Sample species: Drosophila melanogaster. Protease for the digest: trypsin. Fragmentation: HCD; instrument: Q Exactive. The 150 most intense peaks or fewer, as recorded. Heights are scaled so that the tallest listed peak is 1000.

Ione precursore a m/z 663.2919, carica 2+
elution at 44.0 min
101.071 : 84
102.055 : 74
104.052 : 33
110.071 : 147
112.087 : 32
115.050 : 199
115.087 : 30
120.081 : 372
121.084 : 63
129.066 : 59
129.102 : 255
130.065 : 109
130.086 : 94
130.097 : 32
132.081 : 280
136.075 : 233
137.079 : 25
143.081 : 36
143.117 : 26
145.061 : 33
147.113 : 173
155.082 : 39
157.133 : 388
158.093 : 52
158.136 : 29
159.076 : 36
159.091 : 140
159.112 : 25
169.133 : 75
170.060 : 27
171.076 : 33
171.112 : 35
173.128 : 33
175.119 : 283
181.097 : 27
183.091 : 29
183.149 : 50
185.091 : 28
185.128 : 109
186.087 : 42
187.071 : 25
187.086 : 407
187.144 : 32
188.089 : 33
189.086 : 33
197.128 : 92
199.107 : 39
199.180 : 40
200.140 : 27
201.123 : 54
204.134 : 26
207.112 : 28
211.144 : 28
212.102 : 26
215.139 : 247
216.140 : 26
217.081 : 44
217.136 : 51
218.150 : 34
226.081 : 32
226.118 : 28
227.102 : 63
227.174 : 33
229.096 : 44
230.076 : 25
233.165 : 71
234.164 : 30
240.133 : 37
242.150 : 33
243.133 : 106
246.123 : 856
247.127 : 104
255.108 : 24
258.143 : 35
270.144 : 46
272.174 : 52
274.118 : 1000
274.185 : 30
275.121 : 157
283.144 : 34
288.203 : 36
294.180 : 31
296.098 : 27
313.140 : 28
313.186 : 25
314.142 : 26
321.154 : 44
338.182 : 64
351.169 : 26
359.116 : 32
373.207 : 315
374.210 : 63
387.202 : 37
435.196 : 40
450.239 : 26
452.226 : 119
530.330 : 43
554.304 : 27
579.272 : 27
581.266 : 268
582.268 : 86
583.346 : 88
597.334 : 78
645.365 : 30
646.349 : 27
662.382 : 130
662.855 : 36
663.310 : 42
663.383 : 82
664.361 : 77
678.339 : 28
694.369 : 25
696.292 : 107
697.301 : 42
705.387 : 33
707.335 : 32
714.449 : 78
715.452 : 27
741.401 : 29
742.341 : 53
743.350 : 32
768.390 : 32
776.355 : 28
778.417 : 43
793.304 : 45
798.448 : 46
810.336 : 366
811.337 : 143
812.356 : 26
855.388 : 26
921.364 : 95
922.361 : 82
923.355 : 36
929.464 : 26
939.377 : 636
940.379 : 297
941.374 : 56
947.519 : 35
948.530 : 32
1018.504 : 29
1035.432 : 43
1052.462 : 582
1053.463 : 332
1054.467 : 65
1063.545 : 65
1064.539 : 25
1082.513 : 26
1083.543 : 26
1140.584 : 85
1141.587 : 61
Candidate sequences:
1) SWIENDENYR, very strong, 99%
Mods: none; Mass error: +0.6 ppm; Intensity explained: 50%; Neutral mass: 1324.569 Da
What each peak is: 102.06 (Imm-E), 112.09 (Imm-R-NH3), 136.08 (Imm-Y), 137.08 (Imm-Y isotope), 158.09 (y1-NH3), 159.09 (Imm-W), 175.12 (y1), 215.14 (IE-CO internal), 216.14 (IE-CO internal isotope), 230.08 (ND internal), 243.13 (IE internal), 246.12 (a2), 247.13 (a2 isotope), 274.12 (b2), 275.12 (b2 isotope), 321.15 (y2-NH3), 338.18 (y2), 387.20 (b3), 435.20 (y3-NH3), 452.23 (y3), 581.27 (y4), 582.27 (y4 isotope), 696.29 (y5), 697.30 (y5 isotope), 793.30 (y6-NH3), 810.34 (y6), 811.34 (y6 isotope), 921.36 (y7-H2O), 922.36 (y7-H2O isotope), 939.38 (y7), 940.38 (y7 isotope), 941.37 (y7 2nd isotope), 1035.43 (y8-NH3), 1052.46 (y8), 1053.46 (y8 isotope), 1054.47 (y8 2nd isotope)